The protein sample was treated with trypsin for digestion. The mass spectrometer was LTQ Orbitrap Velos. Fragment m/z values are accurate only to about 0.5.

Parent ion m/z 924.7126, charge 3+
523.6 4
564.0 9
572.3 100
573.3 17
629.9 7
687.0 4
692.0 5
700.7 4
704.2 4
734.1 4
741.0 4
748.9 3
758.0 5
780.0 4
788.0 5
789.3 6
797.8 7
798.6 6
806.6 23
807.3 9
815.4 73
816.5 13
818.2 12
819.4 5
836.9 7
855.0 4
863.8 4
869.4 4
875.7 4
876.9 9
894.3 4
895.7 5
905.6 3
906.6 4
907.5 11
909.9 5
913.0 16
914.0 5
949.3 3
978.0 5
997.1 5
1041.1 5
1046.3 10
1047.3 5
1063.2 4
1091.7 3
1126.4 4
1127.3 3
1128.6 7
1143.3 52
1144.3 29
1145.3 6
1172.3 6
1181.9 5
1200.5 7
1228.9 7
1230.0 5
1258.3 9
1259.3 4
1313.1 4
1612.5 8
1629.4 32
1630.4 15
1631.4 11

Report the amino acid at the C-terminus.
K (lysine).

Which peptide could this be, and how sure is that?
SGGGGGGSMNNHSNWNDPPMNNQSGGNK
ID confidence: confident, 99%

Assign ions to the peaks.
523.6 y10++
572.3 y11++
700.7 b15++
704.2 y7
806.6 b17-H2O++ or b17-NH3++
815.4 b17++
818.2 y8
836.9 y15++
863.8 b18++
876.9 y26+++
949.3 y9
1046.3 y10
1047.3 y10 isotope
1091.7 b22++
1126.4 y11-NH3
1127.3 y11-NH3 isotope
1143.3 y11
1144.3 y11 isotope
1200.5 y22++
1228.9 y23++
1258.3 y12
1259.3 y12 isotope
1629.4 b17
1630.4 b17 isotope

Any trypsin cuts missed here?
It has none.

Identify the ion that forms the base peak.
mz=572.3; ion=y11++; description=the last 11 residues (PPMNNQSGGNK), charge 2+